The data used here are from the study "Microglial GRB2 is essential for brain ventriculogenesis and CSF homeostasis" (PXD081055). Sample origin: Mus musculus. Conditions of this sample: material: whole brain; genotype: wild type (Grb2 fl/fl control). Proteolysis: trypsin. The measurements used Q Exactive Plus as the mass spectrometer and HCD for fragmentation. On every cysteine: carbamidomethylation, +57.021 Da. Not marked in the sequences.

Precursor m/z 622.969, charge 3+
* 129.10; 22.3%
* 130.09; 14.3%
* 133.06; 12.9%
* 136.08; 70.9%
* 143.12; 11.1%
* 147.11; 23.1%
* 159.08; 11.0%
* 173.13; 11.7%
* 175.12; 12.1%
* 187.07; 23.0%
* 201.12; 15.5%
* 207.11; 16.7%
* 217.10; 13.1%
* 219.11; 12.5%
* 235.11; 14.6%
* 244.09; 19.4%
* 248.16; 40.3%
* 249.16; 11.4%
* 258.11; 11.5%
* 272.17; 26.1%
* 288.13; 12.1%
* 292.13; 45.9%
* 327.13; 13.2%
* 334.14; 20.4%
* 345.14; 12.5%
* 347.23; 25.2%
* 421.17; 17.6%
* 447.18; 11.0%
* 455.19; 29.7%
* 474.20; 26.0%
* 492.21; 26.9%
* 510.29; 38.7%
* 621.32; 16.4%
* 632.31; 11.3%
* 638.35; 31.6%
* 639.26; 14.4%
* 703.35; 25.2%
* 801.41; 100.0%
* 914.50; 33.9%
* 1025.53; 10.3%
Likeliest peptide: FSADAFADQLYQYVTK (firm)
PTMs: none
Formula: C87H123N19O27
Calculated mass: 1865.8836 Da
Explained intensity: 84%
Backbone bonds with an ion: 10 of 15
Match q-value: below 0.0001
Protein: Alpha-1,3/1,6-mannosyltransferase ALG2 (Alg2, Q9DBE8)
Residues: 398-413
Protein's organism: Mus musculus
Measured neutral mass: 1865.885 Da
Residues the ladder does not order: F1-S2, A3-D4, F6-Q9
Peaks accounted for:
y1 +K	147.11
y2 +T	248.16
y3 +V	347.23
y4 +Y	510.29
y5 +Q	638.35
y6 +Y	801.41
y7 +L	914.50
b2 +FS	235.11
b4 +AD	421.17
b5 +A	492.21
y1-H2O	129.10
y1-NH3	130.09
y5-NH3	621.32
y8-NH3	1025.53
b2-H2O	217.10
b3-H2O	288.13
b5-H2O	474.20
a2	207.11
internal SA	159.08
internal VT-CO	173.13
internal AD	187.07
internal VT	201.12
internal AF	219.11
internal DQ	244.09
internal ADA	258.11
internal YQ	292.13
internal DAF	334.14
internal SADA	345.14
internal YQY	455.19
immonium Y	136.08